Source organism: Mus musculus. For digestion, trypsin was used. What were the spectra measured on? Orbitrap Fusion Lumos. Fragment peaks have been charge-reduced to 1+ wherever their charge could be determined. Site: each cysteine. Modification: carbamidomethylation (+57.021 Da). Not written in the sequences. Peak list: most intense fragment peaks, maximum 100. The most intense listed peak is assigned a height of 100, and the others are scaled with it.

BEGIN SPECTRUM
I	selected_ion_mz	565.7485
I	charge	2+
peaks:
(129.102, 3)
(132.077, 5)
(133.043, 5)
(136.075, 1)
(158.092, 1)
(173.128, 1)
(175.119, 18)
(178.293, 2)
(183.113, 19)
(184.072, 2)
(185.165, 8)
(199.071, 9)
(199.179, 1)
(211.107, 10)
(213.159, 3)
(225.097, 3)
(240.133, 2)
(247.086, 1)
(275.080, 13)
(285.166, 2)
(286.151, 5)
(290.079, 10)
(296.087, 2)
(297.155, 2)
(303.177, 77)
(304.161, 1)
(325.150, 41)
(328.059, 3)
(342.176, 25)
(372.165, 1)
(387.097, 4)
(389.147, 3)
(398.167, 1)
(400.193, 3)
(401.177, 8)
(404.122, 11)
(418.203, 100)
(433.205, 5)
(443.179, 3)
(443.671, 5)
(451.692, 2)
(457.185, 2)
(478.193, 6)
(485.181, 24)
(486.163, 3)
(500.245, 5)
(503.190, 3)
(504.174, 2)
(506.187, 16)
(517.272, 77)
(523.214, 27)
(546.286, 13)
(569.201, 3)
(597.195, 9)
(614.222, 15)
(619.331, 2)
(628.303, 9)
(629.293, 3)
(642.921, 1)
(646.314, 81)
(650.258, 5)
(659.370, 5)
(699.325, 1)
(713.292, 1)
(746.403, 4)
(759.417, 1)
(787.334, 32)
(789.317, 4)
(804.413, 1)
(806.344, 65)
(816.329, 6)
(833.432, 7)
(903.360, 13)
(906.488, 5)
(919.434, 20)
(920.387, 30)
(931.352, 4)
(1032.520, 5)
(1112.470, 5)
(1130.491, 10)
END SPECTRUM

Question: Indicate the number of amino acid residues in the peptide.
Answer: It has 9 residues.

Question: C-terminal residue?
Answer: Arginine, written R.

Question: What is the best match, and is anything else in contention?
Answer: (-17.03)-QVNCEVDQR
Conf.: 0.99

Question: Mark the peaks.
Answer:
m/z 418.203: y3
m/z 646.314: y5
m/z 517.272: y4
m/z 303.177: y2
m/z 806.344: y6
m/z 325.150: b3
m/z 920.387: y7
m/z 485.181: b4
m/z 183.113: a2
m/z 175.119: y1
m/z 614.222: b5
m/z 275.080: internal-NC
m/z 903.360: y7-NH3
m/z 404.122: internal-NCE
m/z 211.107: b2
m/z 1130.491: precursor
m/z 290.079: internal-CE
m/z 597.195: b5-NH3
m/z 628.303: y5-H2O
m/z 401.177: y3-NH3
m/z 286.151: y2-NH3
m/z 133.043: C(cam) immonium
m/z 500.245: y4-NH3
m/z 789.317: y6-NH3
m/z 629.293: y5-NH3
m/z 400.193: y3-H2O
m/z 389.147: internal-CEV
m/z 503.190: internal-VNCE
m/z 457.185: a4
m/z 285.166: y2-H2O
m/z 451.692: y7-H2O²⁺
m/z 504.174: internal-CEVD
m/z 297.155: a3
m/z 713.292: b6
m/z 247.086: internal-NC-CO
m/z 158.092: y1-NH3

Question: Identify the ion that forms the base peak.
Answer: Assignment for m/z 418.203: y3, i.e. the last 3 residues (DQR), charge 1+.

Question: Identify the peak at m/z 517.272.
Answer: m/z 517.272 is due to y4, that is, the last 4 residues (VDQR), charge 1+.

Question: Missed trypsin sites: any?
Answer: It has none.